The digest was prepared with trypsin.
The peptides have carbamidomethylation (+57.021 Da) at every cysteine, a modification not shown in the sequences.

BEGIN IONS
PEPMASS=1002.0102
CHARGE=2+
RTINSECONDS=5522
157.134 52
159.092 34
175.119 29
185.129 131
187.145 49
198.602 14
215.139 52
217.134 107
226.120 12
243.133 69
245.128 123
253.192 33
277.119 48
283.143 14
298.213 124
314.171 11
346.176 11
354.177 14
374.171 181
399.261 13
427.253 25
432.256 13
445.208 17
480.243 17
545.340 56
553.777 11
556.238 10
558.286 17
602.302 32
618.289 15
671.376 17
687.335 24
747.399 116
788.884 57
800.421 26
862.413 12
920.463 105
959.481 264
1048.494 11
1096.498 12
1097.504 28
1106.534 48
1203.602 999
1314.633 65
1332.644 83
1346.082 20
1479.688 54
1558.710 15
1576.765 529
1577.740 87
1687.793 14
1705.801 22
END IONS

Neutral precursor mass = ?
The neutral mass is 2002.006 Da, from (m/z − 1.00728) × 2.

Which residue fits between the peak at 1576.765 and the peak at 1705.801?
Observed 129.036, residue mass 129.043, matched to glutamate (E).

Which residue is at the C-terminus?
Arginine, symbol R.

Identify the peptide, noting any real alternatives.
ALLEPFEPFPDSDLSGLR
How sure: confident

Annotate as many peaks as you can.
a2: 157.134
y1: 175.119
b2: 185.129
internal LE-CO: 215.139
internal PF-CO: 217.134
internal LE: 243.133
internal PF: 245.128
internal FE: 277.119
b3: 298.213
internal EPF: 374.171
a4: 399.261
b4: 427.253
y4: 432.256
y9 2+: 480.243
y5: 545.340
y10 2+: 553.777
y11 2+: 602.302
internal PFEPF: 618.289
b6: 671.376
y7: 747.399
y14 2+: 788.884
b7: 800.421
y9: 959.481
y10: 1106.534
y11: 1203.602
y12-H2O: 1314.633
y12: 1332.644
y14: 1576.765
y15-H2O: 1687.793
y15: 1705.801

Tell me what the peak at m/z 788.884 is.
The ion observed at m/z 788.884 is y14 2+. It represents the last 14 residues (PFEPFPDSDLSGLR), charge 2+.

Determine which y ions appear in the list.
y1, y4, y5, y7, y9, y10, y11, y12, y14 and y15.

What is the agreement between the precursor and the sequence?
Calculation gives m/z 1002.0097, hence an error of +0.5 ppm.

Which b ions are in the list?
b2, b3, b4, b6 and b7.